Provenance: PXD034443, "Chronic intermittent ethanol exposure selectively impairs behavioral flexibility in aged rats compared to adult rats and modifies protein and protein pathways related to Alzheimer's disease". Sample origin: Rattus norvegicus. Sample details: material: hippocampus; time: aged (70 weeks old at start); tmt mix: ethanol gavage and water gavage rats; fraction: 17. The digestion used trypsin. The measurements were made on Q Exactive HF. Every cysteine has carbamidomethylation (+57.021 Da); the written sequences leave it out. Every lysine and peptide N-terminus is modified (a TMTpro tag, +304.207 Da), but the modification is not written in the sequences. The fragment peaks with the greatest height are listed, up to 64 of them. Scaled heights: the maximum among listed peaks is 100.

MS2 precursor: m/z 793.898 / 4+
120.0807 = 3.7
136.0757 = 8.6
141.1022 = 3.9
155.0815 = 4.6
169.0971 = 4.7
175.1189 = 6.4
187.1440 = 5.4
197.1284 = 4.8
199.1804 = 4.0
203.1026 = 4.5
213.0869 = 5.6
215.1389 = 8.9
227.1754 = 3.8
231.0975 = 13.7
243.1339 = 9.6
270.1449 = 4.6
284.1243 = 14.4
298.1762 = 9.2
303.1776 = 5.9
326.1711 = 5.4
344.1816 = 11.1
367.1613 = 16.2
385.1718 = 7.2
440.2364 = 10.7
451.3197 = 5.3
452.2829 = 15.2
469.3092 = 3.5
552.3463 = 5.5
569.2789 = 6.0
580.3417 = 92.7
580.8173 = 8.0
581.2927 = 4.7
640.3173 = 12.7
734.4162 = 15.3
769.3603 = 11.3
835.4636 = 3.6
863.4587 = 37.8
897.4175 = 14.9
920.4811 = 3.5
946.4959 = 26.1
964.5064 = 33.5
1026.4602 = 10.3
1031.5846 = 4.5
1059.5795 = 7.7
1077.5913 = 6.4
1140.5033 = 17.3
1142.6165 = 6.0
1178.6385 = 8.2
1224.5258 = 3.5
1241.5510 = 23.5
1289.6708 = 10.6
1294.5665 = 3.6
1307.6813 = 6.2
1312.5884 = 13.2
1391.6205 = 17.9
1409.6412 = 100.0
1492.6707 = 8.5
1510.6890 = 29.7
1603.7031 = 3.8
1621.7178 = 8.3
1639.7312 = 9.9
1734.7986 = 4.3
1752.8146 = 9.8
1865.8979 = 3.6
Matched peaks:
175.1189: y_1+ +R
303.1776: y_2+ +Q
440.2364: y_3+ +H
569.2789: y_4+ +E
640.3173: y_5+ +A
769.3603: y_6+ +E
897.4175: y_7+ +Q
1026.4602: y_8+ +E
1140.5033: y_9+ +N
1241.5510: y_10+ +T
1312.5884: y_11+ +A
1409.6412: y_12+ +P
1510.6890: y_13+ +T
1639.7312: y_14+ +E
1752.8146: y_15+ +L
1865.8979: y_16+ +I
452.2829: b_1+ +F
580.3417: b_2+ +Q
734.4162: b_4+ +PG
863.4587: b_5+ +E
964.5064: b_6+ +T
1077.5913: b_7+ +L
1178.6385: b_8+ +T
1307.6813: b_9+ +E
1224.5258: y_10-NH3+
1294.5665: y_11-H2O+
1391.6205: y_12-H2O+
1492.6707: y_13-H2O+
1621.7178: y_14-H2O+
1734.7986: y_15-H2O+
946.4959: b_6-H2O+
1059.5795: b_7-H2O+
1289.6708: b_9-H2O+
552.3463: a_2+
835.4636: a_5+
141.1022: PA-CO internal
155.0815: PG internal
169.0971: PA internal
187.1440: TL-CO internal
197.1284: TL-H2O internal
199.1804: IL-CO internal
203.1026: ET-CO internal
213.0869: ET-H2O internal
215.1389: TL internal
227.1754: IL internal
231.0975: ET internal
243.1339: EI internal
270.1449: TPA internal
284.1243: PGE internal
326.1711: ETL-H2O internal
344.1816: ETL internal
385.1718: PGET internal
120.0807: F immonium
Top candidate: FQPGETLTEILETPATNEQEAEHQR (99%)
Modified residues: only the fixed ones; Formula: C130[13C]7H215N35[15N]2O49; Intensity explained: 91%; Protein match: IQ motif containing GTPase activating protein 1 (Iqgap1, A0A8I6AJK7); Residues: 1517-1541; Species: Rattus norvegicus